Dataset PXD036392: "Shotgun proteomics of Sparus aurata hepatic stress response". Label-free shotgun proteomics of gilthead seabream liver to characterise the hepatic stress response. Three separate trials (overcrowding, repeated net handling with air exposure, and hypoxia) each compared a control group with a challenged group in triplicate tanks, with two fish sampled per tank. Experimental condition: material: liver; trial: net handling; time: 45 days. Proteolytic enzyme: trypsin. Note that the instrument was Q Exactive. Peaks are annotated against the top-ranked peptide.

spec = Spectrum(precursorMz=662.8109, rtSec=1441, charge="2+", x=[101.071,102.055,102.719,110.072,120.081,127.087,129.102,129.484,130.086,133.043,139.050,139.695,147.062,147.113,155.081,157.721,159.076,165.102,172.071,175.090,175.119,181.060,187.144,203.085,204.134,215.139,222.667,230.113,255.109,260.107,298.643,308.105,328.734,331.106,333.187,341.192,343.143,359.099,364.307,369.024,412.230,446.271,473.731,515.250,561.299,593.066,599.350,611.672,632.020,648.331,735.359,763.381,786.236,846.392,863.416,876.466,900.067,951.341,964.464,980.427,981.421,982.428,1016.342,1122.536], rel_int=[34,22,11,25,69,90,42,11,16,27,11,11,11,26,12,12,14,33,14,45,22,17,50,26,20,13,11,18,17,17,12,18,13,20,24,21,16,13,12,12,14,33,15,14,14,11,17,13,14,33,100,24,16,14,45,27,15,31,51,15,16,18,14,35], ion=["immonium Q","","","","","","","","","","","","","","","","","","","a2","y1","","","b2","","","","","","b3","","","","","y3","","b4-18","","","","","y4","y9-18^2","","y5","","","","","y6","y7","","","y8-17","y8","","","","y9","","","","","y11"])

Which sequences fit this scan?
AMGTTQSSDIASR
How sure: 99%